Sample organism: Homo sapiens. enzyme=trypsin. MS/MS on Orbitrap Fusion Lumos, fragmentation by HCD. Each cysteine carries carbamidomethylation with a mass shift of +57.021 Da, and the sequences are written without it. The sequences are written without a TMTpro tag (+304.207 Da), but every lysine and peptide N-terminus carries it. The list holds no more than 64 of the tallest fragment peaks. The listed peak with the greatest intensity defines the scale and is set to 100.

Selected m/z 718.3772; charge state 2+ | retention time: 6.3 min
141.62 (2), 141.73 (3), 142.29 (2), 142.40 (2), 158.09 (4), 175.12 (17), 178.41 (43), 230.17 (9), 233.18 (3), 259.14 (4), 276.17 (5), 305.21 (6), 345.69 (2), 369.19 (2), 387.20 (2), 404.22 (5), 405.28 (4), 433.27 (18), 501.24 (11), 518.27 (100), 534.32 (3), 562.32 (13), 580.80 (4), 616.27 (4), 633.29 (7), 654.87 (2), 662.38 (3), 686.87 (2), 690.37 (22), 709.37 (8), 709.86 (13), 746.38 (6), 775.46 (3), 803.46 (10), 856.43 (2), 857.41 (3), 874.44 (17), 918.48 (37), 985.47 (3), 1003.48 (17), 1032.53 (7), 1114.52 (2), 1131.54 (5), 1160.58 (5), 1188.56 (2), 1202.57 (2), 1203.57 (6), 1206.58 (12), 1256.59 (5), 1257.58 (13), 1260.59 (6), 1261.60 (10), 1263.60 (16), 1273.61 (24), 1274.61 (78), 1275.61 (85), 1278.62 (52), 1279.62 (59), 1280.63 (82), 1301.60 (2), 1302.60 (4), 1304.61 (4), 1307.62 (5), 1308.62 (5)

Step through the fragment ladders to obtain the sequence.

The precursor, m/z 718.3772 with charge state 2+, has neutral mass 1434.740 Da.

Start at 19.018 (water plus a proton) and follow the y series from the C-terminus:
y1 175.12: +156.10 = R
y2 276.17: +101.05 = T
y3 404.22: +128.05 = Q
y4 518.27: +114.05 = N
y5 633.29: +115.02 = D
y6 746.38: +113.09 = L/I
y7 874.44: +128.06 = Q
y8 1003.48: +129.04 = E
Interval from the last y ion to the full peptide (MH+): 432.27 = Q with the terminal +304.21

b ions read from the N-terminal end; the starting point is a proton (1.007):
b1 433.27: +432.26 = Q with the terminal +304.21
b2 562.32: +129.05 = E
b3 690.37: +128.05 = Q
b4 803.46: +113.09 = L/I
b5 918.48: +115.02 = D
b6 1032.53: +114.05 = N
b7 1160.58: +128.05 = Q
Remaining mass between the last b ion and MH+ - H2O: 257.16 = maybe R + T; order not shown

Sequence matched: QEQIDNQTR (theoretical mass 1434.739 Da). The mass differences alone cannot distinguish L from I.

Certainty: confident
Ions assigned: 518.27 [y4] | 918.48 [b5] | 690.37 [b3] | 433.27 [b1] | 1003.48 [y8] | 175.12 [y1] | 874.44 [y7] | 709.86 [parent-NH3++] | 562.32 [b2] | 501.24 [y4-NH3] | 803.46 [b4] | 709.37 [parent-H2O++] | 633.29 [y5] | 1032.53 [b6] | 746.38 [y6] | 305.21 [whole tag] | 404.22 [y3] | 276.17 [y2] | 1160.58 [b7] | 616.27 [y5-NH3] | 259.14 [y2-NH3] | 405.28 [a1] | 158.09 [y1-NH3] | 662.38 [a3] | 534.32 [a2] | 857.41 [y7-NH3] | 985.47 [y8-H2O] | 775.46 [a4] | 387.20 [y3-NH3] | 856.43 [y7-H2O]